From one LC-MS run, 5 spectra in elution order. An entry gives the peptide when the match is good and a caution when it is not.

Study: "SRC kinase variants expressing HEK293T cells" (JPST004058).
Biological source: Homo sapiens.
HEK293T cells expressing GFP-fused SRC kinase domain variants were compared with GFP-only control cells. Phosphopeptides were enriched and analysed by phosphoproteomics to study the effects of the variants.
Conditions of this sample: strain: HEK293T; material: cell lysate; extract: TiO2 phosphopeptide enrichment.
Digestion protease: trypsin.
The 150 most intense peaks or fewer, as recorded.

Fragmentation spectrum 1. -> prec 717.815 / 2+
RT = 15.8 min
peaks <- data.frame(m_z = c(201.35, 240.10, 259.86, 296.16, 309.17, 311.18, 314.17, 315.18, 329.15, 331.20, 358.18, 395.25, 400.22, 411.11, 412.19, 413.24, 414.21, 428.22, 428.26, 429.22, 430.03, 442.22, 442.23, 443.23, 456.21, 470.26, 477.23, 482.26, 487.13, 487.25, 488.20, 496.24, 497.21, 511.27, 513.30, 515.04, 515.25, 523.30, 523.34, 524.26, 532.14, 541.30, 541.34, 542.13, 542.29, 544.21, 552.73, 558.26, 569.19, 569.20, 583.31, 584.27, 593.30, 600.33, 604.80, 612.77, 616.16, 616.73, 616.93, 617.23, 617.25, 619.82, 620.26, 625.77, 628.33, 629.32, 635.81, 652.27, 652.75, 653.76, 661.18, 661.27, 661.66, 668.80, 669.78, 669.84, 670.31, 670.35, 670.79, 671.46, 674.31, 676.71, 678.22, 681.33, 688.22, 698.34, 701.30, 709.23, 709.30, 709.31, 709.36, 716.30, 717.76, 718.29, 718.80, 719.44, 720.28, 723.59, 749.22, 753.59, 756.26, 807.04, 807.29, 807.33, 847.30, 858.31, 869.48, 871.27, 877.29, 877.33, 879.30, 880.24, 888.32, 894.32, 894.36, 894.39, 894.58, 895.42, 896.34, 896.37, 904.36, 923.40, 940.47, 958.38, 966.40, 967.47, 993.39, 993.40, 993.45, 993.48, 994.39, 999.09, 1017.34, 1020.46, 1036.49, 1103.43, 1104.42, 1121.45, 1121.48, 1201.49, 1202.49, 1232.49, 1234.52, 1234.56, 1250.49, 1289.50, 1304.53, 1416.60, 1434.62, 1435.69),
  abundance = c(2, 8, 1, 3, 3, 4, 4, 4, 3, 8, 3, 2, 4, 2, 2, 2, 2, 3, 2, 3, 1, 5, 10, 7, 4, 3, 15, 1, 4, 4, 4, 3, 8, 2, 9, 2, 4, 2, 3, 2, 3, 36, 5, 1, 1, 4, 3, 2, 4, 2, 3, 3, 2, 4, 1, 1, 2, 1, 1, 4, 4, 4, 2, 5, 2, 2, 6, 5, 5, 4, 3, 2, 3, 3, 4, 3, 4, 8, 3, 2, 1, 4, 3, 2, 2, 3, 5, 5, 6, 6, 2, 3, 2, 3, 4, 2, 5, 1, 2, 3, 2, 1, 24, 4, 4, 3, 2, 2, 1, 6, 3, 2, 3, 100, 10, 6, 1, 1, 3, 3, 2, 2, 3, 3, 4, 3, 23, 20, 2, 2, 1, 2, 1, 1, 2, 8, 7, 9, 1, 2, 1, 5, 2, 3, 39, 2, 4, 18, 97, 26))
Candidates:
#1 LAEQVSSY(ph)NESK - 0.99
Molecular formula: C57H92N15O26P
Protein's organism: Homo sapiens
Assignments: 894.32: y7, 1434.62: prec, 1250.49: y10, 541.30: b5, 807.29: y6, 993.39: y8, 477.23: y4, 442.23: b4, 513.30: a5, 1121.45: y9, 1103.43: y9-H2O, 497.21: y8++, 1104.42: y9-NH3, 709.30: prec-NH3++, 720.28: y5, 652.75: y11-NH3++, 1232.49: y10-H2O, 652.27: y11-H2O++, 600.33: a6, 1304.53: y11-NH3, 617.23: y10-NH3++, 488.20: y8-H2O++, 314.17: b3, 329.15: int AEQ, 552.73: y9-NH3++, 428.22: int AEQV, 296.16: b3-H2O, 698.34: b7-NH3, 958.38: b8, 628.33: b6, 524.26: b5-NH3, 523.30: b5-H2O, 661.27: y11++, 1201.49: b10, 1202.49: b10 isotope, 877.29: y7-NH3

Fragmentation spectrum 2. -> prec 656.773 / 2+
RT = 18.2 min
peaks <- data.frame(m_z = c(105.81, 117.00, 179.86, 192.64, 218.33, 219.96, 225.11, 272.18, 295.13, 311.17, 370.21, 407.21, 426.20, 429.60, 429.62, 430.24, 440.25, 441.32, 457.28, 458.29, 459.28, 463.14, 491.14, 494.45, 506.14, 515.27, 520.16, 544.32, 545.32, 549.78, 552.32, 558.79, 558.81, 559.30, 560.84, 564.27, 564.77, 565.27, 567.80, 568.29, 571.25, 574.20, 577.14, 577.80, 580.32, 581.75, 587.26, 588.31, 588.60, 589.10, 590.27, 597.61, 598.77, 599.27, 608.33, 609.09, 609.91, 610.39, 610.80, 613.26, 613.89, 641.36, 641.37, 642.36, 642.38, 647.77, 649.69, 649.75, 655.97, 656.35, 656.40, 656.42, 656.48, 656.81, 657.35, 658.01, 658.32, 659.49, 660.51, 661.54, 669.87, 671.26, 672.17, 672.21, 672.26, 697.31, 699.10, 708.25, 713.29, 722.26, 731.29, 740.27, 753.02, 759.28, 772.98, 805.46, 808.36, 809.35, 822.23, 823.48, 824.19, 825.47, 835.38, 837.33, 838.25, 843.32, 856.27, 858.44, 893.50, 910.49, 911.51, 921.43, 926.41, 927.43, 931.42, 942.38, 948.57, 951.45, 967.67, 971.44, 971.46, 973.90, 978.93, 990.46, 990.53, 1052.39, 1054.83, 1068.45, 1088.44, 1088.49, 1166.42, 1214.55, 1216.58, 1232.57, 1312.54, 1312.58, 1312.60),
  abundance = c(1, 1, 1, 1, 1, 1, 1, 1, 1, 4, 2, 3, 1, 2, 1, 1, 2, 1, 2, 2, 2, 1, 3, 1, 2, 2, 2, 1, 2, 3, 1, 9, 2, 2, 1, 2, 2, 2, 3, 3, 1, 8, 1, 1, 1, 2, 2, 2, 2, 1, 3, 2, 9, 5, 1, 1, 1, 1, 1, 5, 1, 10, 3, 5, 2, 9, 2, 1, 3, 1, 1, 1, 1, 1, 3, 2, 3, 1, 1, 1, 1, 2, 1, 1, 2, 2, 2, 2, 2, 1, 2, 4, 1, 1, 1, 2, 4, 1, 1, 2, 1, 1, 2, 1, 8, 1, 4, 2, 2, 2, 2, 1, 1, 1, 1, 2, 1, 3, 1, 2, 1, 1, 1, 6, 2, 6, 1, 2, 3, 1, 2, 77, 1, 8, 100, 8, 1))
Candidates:
#1 SHS(ph)LS(ph)PSPVNK - 0.95
Molecular formula: C49H83N15O23P2
Protein's organism: Homo sapiens
Assignments: 1312.54: prec, 641.36: y6, 647.77: prec-H2O++, 574.20: b5-H3PO4, 838.25: b7-H2O, 990.46: y9-H3PO4, 1052.39: b9, 642.36: y6 isotope, 613.26: y10++, 856.27: b7, 311.17: int PVN, 808.36: y7, 1088.44: y9, 407.21: b4-H3PO4, 564.77: y10-H3PO4++ isotope, 823.48: y8-H3PO4, 565.27: y10-H3PO4++ 2nd isotope, 440.25: y4-NH3, 1166.42: b10, 1068.45: b10-H3PO4, 564.27: y10-H3PO4++, 671.26: b6-H3PO4, 457.28: y4, 672.17: b5, 921.43: y8

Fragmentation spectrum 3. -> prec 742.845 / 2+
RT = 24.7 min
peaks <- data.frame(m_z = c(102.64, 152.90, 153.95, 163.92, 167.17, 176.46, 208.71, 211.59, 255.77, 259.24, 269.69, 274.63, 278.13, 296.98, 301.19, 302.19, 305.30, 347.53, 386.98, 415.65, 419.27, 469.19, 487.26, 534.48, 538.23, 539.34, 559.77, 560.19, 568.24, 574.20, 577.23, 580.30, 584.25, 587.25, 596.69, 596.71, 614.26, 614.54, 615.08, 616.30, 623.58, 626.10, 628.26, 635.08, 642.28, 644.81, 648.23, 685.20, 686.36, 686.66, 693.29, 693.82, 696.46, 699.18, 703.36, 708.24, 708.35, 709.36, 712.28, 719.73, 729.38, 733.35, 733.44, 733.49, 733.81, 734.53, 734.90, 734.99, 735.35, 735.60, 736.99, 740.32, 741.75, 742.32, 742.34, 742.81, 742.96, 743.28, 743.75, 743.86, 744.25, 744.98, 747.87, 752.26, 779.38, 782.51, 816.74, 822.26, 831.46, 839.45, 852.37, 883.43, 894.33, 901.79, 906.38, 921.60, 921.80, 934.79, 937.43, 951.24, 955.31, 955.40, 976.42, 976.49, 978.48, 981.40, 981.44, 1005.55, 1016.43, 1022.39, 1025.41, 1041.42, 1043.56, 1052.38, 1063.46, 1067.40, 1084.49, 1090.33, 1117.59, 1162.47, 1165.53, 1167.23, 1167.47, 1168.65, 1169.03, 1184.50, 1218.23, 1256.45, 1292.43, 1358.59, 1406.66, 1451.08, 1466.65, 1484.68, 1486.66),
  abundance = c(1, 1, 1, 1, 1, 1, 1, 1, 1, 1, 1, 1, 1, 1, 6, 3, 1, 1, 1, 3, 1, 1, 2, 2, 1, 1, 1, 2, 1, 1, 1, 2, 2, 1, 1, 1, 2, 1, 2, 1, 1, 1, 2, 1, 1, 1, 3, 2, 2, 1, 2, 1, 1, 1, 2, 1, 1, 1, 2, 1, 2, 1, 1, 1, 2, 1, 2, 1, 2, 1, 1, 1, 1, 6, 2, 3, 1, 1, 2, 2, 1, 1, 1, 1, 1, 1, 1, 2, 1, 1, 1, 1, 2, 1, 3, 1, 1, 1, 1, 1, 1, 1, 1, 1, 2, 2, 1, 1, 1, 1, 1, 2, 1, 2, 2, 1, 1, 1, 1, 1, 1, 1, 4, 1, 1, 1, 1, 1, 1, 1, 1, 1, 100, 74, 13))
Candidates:
#1 QRDY(ph)ILEGEPGK - 0.90
Molecular formula: C61H98N17O24P
Protein's organism: Homo sapiens
Assignments: 1484.68: prec, 301.19: y3, 1167.47: b9-NH3, 584.25: b9-NH3++, 729.38: y7, 981.40: b7-NH3, 487.26: y5, 1184.50: b9, 852.37: b6-NH3, 616.30: y6

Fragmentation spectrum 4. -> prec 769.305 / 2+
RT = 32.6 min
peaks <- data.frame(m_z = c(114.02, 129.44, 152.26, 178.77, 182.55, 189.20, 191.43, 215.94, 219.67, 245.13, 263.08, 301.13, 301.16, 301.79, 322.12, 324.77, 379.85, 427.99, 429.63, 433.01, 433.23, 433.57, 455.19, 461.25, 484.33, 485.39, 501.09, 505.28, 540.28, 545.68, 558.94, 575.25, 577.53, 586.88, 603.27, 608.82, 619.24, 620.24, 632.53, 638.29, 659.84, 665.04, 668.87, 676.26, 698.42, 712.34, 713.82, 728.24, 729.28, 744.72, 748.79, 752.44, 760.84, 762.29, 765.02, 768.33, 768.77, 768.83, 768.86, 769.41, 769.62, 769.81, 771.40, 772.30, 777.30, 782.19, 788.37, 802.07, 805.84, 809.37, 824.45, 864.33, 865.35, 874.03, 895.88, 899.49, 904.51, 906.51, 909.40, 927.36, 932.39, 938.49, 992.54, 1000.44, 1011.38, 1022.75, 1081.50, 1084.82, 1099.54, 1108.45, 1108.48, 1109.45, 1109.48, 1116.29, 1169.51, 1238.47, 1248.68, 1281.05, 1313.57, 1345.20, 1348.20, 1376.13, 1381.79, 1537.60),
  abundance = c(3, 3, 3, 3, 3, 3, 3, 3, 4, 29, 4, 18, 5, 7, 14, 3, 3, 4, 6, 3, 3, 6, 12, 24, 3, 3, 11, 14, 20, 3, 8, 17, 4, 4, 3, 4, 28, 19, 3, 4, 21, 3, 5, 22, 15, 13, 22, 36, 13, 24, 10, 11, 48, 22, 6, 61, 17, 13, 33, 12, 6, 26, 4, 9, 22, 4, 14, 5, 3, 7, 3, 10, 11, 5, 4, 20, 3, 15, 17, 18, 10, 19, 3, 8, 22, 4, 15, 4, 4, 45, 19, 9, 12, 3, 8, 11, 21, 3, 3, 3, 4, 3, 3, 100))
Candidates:
#1 WNEPFDETY(ph)TR - 0.90
Molecular formula: C66H89N16O25P
Protein's organism: Homo sapiens
Assignments: 1108.45: y8, 619.24: y9++, 1011.38: y7, 676.26: y10++, 301.13: b2, 864.33: y6, 772.30: b6-NH3, 1109.45: y8 isotope

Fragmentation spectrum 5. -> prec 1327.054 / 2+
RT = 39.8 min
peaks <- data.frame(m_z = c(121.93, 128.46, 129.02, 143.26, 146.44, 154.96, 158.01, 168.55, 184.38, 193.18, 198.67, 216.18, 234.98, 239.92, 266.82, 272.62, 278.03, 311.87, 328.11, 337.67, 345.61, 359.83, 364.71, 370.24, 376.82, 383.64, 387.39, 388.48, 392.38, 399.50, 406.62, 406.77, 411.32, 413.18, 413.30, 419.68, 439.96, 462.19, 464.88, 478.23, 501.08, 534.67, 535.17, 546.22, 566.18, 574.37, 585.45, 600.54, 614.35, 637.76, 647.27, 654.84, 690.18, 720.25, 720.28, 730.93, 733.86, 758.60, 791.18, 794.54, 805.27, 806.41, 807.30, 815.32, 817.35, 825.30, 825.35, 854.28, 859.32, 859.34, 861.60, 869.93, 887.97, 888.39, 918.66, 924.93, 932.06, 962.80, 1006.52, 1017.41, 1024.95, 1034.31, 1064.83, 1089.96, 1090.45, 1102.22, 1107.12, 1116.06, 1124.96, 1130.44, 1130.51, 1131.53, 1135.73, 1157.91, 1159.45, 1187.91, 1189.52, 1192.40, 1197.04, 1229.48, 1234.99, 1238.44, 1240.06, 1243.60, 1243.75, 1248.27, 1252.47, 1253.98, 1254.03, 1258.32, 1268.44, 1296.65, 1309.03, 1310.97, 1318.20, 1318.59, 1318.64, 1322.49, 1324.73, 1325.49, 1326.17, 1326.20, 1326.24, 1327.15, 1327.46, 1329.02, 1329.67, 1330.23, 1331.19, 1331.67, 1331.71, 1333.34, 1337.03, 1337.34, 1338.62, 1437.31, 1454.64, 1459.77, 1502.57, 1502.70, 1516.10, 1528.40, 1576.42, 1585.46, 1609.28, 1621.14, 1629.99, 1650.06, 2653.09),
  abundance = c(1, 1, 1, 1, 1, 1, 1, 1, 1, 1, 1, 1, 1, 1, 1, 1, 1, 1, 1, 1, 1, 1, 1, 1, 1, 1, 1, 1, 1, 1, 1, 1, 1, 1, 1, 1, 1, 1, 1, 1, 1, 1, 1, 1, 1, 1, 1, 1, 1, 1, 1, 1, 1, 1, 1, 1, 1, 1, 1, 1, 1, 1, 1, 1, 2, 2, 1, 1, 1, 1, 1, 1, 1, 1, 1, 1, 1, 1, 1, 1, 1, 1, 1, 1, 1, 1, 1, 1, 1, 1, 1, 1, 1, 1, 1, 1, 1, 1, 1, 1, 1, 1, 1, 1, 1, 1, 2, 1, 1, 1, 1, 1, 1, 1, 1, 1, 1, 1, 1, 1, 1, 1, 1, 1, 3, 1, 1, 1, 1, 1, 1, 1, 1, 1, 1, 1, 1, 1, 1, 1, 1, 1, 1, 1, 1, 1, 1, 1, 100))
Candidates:
#1 EEFASTC(cam)PDDEEIELAY(ph)EQVAK - 0.60
Assignments: 2653.09: prec, 817.35: y6, 825.30: b7, 888.39: y7, 647.27: b6-H2O, 1130.51: y9, 807.30: b7-H2O, 546.22: b5-H2O, 1243.60: y10, 1254.03: y21-NH3++